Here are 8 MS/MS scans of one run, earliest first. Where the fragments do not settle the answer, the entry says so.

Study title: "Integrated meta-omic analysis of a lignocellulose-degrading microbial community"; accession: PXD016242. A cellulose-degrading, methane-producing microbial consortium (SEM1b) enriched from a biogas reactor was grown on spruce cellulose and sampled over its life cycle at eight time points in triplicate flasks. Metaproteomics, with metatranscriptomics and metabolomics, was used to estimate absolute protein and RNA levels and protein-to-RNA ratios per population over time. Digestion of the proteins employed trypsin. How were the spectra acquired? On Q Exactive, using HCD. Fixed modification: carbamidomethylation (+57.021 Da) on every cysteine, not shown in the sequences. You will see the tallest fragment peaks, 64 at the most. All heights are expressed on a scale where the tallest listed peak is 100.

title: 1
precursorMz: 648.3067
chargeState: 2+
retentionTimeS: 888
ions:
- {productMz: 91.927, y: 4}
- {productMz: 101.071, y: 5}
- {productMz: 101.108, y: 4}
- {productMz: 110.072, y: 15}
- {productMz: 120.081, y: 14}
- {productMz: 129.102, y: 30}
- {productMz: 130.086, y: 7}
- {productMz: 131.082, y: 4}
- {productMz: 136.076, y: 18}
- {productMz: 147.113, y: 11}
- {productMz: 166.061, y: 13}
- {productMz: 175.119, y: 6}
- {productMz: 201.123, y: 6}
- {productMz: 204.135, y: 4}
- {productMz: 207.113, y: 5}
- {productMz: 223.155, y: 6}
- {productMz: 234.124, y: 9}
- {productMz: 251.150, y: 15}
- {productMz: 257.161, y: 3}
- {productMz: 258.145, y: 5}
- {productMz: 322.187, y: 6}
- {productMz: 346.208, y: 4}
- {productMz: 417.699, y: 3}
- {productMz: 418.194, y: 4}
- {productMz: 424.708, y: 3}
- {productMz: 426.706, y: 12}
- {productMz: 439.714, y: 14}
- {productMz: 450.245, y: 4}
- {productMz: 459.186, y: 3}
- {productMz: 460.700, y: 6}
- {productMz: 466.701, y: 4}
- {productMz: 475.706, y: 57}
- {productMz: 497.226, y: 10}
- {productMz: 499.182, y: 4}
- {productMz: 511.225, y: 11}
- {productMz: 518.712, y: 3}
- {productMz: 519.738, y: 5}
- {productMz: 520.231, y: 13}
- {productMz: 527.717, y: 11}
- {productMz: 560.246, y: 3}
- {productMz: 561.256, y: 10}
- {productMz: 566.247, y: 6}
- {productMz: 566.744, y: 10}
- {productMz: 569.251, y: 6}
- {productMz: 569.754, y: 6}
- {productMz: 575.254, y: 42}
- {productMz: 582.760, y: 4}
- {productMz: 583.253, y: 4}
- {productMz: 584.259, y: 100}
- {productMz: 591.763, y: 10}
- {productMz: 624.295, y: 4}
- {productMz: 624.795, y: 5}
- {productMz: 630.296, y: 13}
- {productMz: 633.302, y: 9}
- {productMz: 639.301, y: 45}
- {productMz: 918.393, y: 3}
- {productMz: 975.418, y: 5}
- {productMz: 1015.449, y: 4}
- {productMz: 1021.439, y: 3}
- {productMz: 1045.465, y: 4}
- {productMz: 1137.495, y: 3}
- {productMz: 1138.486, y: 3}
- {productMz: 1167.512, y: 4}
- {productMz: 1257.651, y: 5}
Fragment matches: [(101.07, "imm(Q)"), (101.11, "imm(K)"), (110.07, "imm(H)"), (120.08, "imm(F)"), (129.10, "y1-H2O"), (130.09, "y1-NH3"), (147.11, "y1"), (223.16, "a2"), (251.15, "b2"), (257.16, "y2-H2O"), (258.15, "y2-NH3"), (322.19, "b3"), (346.21, "y3"), (450.25, "b4"), (466.70, "b8-H2O^2+"), (475.71, "b8^2+"), (499.18, "y4"), (511.23, "b9^2+"), (566.25, "b10-H2O^2+"), (566.74, "b10-NH3^2+"), (575.25, "b10^2+"), (582.76, "y10-H2O^2+"), (583.25, "y10-NH3^2+"), (591.76, "y10^2+"), (639.30, "p-H2O^2+"), (1021.44, "b9"), (1045.47, "y9")]
Possible peptides:
  IHAQLFSDAQK plus a calcium ion in place of two protons (+37.947 Da), site not determined, probability 0.90

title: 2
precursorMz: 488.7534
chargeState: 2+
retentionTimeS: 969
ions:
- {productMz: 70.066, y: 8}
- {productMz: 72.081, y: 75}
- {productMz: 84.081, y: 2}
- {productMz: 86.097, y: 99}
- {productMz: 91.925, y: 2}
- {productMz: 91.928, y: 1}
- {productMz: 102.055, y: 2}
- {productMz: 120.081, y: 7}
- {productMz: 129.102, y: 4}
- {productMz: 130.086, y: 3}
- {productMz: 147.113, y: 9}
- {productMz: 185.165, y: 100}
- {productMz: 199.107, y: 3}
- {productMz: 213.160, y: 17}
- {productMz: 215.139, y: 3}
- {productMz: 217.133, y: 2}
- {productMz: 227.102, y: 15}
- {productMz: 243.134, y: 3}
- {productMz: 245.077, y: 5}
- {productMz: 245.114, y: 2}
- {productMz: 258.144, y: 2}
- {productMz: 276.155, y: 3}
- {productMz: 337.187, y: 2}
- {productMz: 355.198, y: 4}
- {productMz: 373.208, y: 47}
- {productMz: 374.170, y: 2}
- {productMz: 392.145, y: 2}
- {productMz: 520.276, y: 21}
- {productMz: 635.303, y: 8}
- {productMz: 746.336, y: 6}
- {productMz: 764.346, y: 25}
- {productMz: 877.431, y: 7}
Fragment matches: [(70.07, "imm(P)"), (72.08, "imm(V)"), (84.08, "imm(K-NH3)"), (86.10, "imm(L/I)"), (102.06, "imm(E)"), (120.08, "imm(F)"), (129.10, "y1-H2O"), (130.09, "y1-NH3"), (147.11, "y1"), (185.17, "a2"), (199.11, "int(PQ[+0.9840]-CO)"), (213.16, "b2"), (215.14, "int(IE-CO)"), (227.10, "int(PQ[+0.9840])"), (243.13, "int(IE)"), (245.08, "int(ED)"), (258.14, "y2-H2O"), (276.16, "y2"), (355.20, "y3-H2O"), (373.21, "y3"), (374.17, "int(FPQ[+0.9840])"), (392.15, "int(EDF)"), (520.28, "y4"), (635.30, "y5"), (746.34, "y6-H2O"), (764.35, "y6"), (877.43, "y7")]
Possible peptides:
  VIEDFPQ[+0.9840]K, probability 0.99
Residues the ladder does not order: none

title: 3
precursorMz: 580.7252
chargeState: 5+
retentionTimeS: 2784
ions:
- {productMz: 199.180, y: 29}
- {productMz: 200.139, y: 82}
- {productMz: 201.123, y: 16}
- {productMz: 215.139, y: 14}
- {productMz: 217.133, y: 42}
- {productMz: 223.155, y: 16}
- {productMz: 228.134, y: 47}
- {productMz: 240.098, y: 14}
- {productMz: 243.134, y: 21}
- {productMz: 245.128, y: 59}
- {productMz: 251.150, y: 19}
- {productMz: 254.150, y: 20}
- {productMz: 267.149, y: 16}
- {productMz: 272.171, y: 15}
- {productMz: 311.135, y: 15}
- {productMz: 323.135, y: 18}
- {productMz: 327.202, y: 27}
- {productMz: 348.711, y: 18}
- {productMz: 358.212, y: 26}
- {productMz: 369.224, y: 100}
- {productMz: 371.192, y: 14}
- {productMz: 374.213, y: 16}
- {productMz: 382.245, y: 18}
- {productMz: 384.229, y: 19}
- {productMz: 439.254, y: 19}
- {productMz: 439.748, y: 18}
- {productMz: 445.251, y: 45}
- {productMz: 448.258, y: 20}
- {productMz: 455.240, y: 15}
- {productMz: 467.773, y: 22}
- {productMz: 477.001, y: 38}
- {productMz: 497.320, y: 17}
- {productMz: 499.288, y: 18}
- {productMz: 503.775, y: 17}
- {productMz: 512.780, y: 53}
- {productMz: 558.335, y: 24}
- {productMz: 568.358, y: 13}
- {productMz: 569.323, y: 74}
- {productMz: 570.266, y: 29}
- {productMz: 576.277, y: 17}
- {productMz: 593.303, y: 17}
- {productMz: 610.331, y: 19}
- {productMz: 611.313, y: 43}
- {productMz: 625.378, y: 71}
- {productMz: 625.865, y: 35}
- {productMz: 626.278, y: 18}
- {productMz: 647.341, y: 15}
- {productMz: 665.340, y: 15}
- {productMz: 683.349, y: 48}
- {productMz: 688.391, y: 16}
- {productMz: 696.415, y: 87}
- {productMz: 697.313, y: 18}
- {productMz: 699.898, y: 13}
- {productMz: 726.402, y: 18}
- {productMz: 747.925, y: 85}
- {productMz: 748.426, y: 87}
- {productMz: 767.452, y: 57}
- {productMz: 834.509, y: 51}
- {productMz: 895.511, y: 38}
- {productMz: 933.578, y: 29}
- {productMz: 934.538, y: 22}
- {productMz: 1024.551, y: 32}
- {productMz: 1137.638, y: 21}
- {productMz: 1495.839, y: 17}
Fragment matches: [(200.14, "int(AK)"), (215.14, "int(LE-CO)"), (217.13, "int(PF-CO)"), (223.16, "int(IH-CO)"), (243.13, "int(LE)"), (245.13, "int(PF)"), (251.15, "int(IH)"), (254.15, "int(PGV)"), (272.17, "y2"), (348.71, "y7^2+"), (358.21, "int(IPF)"), (369.22, "y3"), (371.19, "int(LEQ)"), (382.25, "int(KPGV)"), (384.23, "y8^2+"), (439.75, "y9-NH3^2+"), (448.26, "y9^2+"), (455.24, "int(GFIH)"), (497.32, "y4"), (503.78, "y10-H2O^2+"), (512.78, "y10^2+"), (568.36, "y5"), (569.32, "y11^2+"), (593.30, "b6-NH3"), (610.33, "b6"), (625.38, "y6"), (625.87, "y12^2+"), (696.42, "y7"), (726.40, "y20^3+"), (747.93, "y14^2+"), (748.43, "y14^2+ isotope"), (767.45, "y8"), (895.51, "y9"), (1024.55, "y10"), (1137.64, "y11")]
Possible peptides:
  NNKPGVLN[+0.9840]GFIHIPFILEQAAGAKPPR, probability 0.40
  N[+0.9840]NKPGVLNGFIHIPFILEQAAGAKPPR, probability 0.35
  NN[+0.9840]KPGVLNGFIHIPFILEQAAGAKPPR, probability 0.15
Same sequence; the site is what is uncertain.

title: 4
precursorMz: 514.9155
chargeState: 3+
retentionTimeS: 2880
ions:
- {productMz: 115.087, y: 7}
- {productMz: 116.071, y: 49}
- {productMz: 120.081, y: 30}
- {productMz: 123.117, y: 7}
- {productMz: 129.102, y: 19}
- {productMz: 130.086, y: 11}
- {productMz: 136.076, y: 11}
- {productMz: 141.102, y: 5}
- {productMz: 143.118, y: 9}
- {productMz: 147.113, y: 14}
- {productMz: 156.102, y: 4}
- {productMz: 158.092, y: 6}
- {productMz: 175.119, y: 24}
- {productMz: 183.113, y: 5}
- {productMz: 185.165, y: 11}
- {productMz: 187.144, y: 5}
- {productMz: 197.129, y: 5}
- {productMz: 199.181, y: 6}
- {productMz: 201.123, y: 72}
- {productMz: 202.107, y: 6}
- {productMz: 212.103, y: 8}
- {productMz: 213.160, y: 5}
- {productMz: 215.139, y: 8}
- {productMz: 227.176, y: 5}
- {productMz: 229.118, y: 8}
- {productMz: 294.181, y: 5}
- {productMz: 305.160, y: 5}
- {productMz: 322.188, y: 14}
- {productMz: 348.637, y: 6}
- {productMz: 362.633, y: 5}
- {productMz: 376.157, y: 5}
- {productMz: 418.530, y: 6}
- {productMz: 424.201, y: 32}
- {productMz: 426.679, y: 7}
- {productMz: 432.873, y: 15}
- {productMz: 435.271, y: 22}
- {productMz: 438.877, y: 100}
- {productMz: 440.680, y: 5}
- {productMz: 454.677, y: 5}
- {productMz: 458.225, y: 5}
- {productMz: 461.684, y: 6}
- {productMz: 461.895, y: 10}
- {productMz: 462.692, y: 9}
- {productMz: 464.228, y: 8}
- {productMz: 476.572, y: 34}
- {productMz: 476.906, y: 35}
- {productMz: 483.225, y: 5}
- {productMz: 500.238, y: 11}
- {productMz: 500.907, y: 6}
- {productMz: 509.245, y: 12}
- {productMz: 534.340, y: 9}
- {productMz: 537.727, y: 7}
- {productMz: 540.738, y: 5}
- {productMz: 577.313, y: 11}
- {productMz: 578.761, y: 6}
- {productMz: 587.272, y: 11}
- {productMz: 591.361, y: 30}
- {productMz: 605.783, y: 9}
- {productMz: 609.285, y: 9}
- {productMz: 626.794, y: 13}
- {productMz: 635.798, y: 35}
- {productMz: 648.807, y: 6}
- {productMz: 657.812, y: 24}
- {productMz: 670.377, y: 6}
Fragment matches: [(120.08, "imm(F)"), (158.09, "y1-NH3"), (175.12, "y1"), (201.12, "a2"), (229.12, "b2"), (305.16, "y2-NH3"), (322.19, "y2"), (435.27, "y3"), (438.88, "y11^3+"), (476.57, "y12^3+"), (476.91, "y12^3+ isotope"), (534.34, "y4"), (591.36, "y5"), (609.29, "y10^2+"), (648.81, "y11-H2O^2+"), (657.81, "y11^2+")]
Possible peptides:
  DIPNFPTEGVIFR with a calcium ion in place of two protons (+37.947 Da); the site is not settled, probability 0.90

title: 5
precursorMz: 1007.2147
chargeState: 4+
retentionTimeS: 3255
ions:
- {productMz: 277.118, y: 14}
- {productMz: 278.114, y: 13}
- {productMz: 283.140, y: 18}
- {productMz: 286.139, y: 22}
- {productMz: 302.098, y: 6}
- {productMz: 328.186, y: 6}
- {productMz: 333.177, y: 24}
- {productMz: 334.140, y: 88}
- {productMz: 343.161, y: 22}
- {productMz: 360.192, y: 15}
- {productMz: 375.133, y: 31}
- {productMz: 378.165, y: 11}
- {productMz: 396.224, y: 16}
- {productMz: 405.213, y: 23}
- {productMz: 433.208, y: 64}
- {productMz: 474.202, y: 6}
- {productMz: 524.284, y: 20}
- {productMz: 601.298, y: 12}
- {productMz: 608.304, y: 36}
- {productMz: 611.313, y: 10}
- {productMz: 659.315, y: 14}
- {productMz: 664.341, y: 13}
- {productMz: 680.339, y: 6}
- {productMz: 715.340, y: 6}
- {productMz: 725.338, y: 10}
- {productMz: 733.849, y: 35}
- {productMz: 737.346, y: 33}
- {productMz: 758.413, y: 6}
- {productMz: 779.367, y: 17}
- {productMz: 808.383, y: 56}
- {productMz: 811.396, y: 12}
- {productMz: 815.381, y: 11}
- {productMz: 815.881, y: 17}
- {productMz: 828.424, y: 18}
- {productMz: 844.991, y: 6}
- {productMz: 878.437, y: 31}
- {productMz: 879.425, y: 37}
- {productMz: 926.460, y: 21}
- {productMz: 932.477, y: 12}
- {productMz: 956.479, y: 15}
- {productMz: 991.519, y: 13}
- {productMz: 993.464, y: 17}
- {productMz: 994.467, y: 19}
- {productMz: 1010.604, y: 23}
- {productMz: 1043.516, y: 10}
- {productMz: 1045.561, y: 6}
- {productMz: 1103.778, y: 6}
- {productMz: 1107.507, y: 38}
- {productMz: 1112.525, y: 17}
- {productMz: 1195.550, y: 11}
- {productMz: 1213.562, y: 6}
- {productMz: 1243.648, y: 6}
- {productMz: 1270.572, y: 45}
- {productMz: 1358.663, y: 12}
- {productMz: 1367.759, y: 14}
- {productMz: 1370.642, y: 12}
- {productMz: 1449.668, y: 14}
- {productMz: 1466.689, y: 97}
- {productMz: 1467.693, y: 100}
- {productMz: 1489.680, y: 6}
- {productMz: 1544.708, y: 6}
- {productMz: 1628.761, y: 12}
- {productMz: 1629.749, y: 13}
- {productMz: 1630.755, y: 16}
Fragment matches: [(277.12, "int(FE)"), (278.11, "int(YN)"), (283.14, "int(PAN)"), (286.14, "int(GEV)"), (302.10, "int(DGE)"), (333.18, "y3"), (334.14, "b3"), (343.16, "int(EVN)"), (360.19, "int(YPV)"), (375.13, "int(NEM)"), (378.17, "int(ETF)"), (396.22, "int(PANL)"), (405.21, "a4"), (433.21, "b4"), (474.20, "int(VNEM)"), (524.28, "int(PANLQ)"), (601.30, "b6"), (608.30, "y5"), (611.31, "int(PANLQS)"), (659.32, "int(PVYNNA)"), (715.34, "b7"), (725.34, "y13-NH3^2+"), (733.85, "y13^2+"), (737.35, "y6"), (808.38, "y7"), (811.40, "b8-NH3"), (815.38, "y14^2+"), (815.88, "y14^2+ isotope"), (828.42, "b8"), (879.43, "y8"), (956.48, "b9"), (993.46, "y9"), (994.47, "y9 isotope"), (1043.52, "b10"), (1107.51, "y10"), (1270.57, "y11"), (1358.66, "b13"), (1449.67, "y13-NH3"), (1466.69, "y13"), (1467.69, "y13 isotope"), (1629.75, "y14"), (1630.76, "y14 isotope")]
Possible peptides:
  FGEVPANLQSSIDGETFEVNEMYPVYNNAAEFQGEK with an M+2 precursor, probability 0.95
Residues the ladder does not order: F1-E3, P5-A6, S11-D13, G14-M22, P24-V25, F32-Q33, G34-K36

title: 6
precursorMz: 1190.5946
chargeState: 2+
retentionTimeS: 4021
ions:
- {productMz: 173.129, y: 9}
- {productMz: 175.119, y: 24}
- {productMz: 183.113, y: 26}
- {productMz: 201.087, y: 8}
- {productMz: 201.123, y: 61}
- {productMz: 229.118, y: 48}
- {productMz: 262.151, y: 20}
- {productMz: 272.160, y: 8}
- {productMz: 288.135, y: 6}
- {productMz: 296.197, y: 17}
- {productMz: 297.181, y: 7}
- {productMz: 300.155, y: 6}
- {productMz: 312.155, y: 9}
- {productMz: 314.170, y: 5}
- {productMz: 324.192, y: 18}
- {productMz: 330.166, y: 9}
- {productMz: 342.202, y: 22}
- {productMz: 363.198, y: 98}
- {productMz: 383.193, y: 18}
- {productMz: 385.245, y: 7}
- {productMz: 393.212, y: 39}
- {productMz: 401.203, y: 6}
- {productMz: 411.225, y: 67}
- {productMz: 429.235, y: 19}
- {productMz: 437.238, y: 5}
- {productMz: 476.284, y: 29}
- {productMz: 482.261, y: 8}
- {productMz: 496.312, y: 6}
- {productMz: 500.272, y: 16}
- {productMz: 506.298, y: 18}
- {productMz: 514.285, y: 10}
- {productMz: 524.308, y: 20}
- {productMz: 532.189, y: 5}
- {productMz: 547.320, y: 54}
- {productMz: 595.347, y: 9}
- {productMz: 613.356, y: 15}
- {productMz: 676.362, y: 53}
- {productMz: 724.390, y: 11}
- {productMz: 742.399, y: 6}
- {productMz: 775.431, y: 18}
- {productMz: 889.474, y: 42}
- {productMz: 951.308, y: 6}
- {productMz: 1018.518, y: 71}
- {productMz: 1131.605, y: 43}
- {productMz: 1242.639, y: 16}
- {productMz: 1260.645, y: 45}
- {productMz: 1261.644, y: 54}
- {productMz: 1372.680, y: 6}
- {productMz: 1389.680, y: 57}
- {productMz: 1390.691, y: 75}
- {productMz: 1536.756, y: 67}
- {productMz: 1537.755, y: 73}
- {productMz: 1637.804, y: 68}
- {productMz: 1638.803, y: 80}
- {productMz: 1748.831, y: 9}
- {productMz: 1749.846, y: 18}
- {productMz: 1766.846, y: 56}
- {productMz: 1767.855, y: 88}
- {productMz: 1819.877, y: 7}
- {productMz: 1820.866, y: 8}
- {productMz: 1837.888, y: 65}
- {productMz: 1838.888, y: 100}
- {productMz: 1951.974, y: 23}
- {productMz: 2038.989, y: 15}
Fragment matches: [(175.12, "y1"), (201.09, "int(AE)"), (201.12, "a2"), (229.12, "b2"), (262.15, "y2"), (272.16, "int(SLA)"), (300.16, "int(VEA)"), (314.17, "int(LAE)"), (324.19, "b3-H2O"), (342.20, "b3"), (363.20, "y3"), (385.25, "int(LSLA)"), (401.20, "int(SLAE)"), (411.23, "b4-H2O"), (429.24, "b4"), (476.28, "y4"), (524.31, "b5-H2O"), (547.32, "y5"), (595.35, "b6-H2O"), (613.36, "b6"), (676.36, "y6"), (724.39, "b7-H2O"), (742.40, "b7"), (775.43, "y7"), (889.47, "y8"), (1018.52, "y9"), (1131.61, "y10"), (1242.64, "y11-H2O"), (1260.65, "y11"), (1261.64, "y11 isotope"), (1389.68, "y12"), (1390.69, "y12 isotope"), (1536.76, "y13"), (1537.76, "y13 isotope"), (1637.80, "y14"), (1638.80, "y14 isotope"), (1748.83, "y15-H2O"), (1749.85, "y15-H2O isotope"), (1766.85, "y15"), (1767.86, "y15 isotope"), (1819.88, "y16-H2O"), (1820.87, "y16-NH3"), (1837.89, "y16"), (1838.89, "y16 isotope")]
Possible peptides:
  EVLSLAETFEEIENVEAITSR with an M+1 precursor, probability 0.85
  anything else, probability 0.15
Residues the ladder does not order: E1-V2

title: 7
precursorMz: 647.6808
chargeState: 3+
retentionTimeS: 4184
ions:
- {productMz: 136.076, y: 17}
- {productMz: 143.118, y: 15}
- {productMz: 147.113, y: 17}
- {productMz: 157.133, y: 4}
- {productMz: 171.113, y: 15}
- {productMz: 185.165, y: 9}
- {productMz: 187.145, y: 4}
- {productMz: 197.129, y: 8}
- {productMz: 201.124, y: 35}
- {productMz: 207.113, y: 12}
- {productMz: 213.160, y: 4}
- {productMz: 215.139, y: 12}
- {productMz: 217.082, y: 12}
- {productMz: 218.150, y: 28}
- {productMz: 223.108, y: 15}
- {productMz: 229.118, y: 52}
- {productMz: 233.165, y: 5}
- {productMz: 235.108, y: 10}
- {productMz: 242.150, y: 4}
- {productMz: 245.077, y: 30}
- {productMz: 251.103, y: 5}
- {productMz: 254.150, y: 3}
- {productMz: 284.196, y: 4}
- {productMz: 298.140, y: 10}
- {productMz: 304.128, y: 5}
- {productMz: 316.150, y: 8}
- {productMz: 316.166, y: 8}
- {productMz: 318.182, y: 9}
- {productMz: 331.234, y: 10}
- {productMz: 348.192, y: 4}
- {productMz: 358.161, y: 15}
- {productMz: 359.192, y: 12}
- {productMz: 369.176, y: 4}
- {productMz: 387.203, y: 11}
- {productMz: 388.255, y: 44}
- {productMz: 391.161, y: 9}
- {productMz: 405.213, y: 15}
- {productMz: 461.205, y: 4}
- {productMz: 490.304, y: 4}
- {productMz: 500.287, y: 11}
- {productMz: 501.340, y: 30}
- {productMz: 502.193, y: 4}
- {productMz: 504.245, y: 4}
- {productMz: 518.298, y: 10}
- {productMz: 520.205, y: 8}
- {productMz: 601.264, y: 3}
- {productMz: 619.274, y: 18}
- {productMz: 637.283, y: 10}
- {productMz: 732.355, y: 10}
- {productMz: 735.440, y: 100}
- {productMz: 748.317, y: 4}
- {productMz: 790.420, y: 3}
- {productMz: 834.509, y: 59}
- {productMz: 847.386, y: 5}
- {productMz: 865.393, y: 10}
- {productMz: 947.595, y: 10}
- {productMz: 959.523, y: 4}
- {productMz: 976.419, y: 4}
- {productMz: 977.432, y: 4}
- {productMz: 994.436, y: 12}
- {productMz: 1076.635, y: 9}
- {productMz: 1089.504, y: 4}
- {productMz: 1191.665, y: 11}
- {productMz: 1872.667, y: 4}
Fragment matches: nothing assigned
Possible peptides: unassigned

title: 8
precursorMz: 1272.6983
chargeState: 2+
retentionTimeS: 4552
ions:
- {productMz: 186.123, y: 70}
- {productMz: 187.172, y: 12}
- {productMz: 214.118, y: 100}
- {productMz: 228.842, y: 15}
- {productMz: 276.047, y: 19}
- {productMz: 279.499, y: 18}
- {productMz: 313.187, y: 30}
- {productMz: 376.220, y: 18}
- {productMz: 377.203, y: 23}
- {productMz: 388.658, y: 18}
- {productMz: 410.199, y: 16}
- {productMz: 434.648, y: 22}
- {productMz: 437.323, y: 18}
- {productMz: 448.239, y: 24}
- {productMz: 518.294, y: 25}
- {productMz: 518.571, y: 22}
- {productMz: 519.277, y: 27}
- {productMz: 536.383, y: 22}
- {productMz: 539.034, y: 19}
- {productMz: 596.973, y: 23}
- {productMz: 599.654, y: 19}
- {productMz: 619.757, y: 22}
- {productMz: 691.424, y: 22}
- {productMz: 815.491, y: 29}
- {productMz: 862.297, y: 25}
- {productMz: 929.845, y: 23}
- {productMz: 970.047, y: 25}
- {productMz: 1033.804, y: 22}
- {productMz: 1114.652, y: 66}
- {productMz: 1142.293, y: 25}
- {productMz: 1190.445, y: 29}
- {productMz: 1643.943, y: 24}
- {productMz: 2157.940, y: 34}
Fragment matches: [(186.12, "a2"), (214.12, "b2"), (313.19, "b3"), (377.20, "y3"), (448.24, "y4"), (519.28, "y5"), (1114.65, "y11"), (1643.94, "y16")]
Possible peptides:
  NVVAAGFGGQGVM[+15.9949]LLGQILALAATQ[+0.9840]K, probability 0.55
  NVVAAGFGGQGVM[+15.9949]LLGQ[+0.9840]ILALAATQK, probability 0.30
  anything else, probability 0.15
Same sequence; the site is what is uncertain.